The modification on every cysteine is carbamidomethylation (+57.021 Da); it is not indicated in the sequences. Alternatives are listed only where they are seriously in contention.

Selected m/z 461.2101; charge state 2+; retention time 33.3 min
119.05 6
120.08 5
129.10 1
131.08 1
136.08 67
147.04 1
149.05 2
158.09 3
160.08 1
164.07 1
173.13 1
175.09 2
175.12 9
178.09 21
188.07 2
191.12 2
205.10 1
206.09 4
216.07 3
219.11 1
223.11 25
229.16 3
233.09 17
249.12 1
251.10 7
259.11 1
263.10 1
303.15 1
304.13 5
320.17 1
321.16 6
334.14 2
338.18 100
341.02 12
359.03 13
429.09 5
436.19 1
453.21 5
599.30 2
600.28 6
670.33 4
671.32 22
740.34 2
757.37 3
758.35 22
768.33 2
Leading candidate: YSAFN(deam)YR (confidence 0.99)
Mods: deamidation on N5
Formula: C43H56N10O13
Backbone bonds with an ion: 6 of 6
Precursor neutral mass: 920.406 Da
Residues whose order the peaks leave open: none
Assigned peaks:
120.08 imm. F
136.08 imm. Y
158.09 y1-17
175.12 y1
191.12 AF-28 internal
219.11 AF internal
223.11 a2
233.09 b2-18
251.10 b2
263.10 FN(deam) internal
304.13 b3-18
320.17 y2-18
321.16 y2-17
334.14 AFN(deam) internal
338.18 y2
436.19 y3-17
453.21 y3
600.28 y4
671.32 y5
740.34 y6-18
758.35 y6

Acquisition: Material from Homo sapiens was analysed. The digest was prepared with trypsin. Fragmentation type: HCD.